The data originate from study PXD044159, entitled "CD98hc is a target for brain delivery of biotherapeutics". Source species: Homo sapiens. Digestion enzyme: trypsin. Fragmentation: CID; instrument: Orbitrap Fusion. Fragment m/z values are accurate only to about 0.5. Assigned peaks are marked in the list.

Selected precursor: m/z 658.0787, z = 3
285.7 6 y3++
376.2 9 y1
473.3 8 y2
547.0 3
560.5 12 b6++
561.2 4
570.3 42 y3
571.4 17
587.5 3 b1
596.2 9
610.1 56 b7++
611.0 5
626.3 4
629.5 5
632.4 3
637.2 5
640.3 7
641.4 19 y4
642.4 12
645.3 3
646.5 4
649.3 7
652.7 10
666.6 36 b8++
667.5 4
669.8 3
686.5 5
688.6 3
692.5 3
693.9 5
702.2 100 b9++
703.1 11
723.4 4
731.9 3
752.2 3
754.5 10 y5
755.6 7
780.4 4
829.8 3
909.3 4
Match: [+229.1629]-K[+229.1629]PFSSNVIAPPK[+229.1629] [very high]
Modifications: a TMT 6/10/11-plex tag on the N-terminus, a TMT 6/10/11-plex tag on K1 and a TMT 6/10/11-plex tag on K12
Mass error: +0.9 ppm
Matched intensity: 65%
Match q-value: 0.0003
Stretches of unproven order: P2-N6